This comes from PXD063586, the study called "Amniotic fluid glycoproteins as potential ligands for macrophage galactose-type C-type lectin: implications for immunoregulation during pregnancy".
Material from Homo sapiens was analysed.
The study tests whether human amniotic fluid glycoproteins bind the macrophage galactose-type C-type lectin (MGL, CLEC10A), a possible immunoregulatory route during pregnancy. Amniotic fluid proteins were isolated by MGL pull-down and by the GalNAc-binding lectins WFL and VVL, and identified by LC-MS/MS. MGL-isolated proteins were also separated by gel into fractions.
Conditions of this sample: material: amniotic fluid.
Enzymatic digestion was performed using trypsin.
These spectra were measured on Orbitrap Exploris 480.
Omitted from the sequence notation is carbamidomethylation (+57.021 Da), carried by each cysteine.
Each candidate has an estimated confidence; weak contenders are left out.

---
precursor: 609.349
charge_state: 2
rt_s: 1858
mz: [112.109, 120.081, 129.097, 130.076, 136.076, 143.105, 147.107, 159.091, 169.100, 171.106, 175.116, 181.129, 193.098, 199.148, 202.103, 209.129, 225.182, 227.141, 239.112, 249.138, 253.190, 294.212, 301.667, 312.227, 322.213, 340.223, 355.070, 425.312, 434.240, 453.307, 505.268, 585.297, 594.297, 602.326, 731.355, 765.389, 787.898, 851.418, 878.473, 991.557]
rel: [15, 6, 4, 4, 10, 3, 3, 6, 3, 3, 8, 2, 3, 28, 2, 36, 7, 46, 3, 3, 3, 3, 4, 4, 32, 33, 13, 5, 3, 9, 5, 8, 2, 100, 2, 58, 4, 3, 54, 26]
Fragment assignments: 175.12 is y1 | 434.24 is y4 | 505.27 is y5 | 602.33 is y6 | 301.67 is y6++ | 765.39 is y7 | 878.47 is y8 | 991.56 is y9 | 227.14 is b2 | 340.22 is b3 | 453.31 is b4 | 585.30 is y6-NH3 | 209.13 is b2-H2O | 322.21 is b3-H2O | 312.23 is a3 | 425.31 is a4 | 136.08 is immonium Y
ID: [+26.0157]-LSILYPATTGR
Estimated confidence: very likely, 85%
Modified residues: an acetaldehyde adduct on the N-terminus | Intensity explained: 78% | Backbone bonds with an ion: 7 of 10 | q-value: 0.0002 | Protein: Peroxiredoxin-6 (PRDX6, P30041) | Protein positions: 145-155 | Neutral mass: 1216.683 Da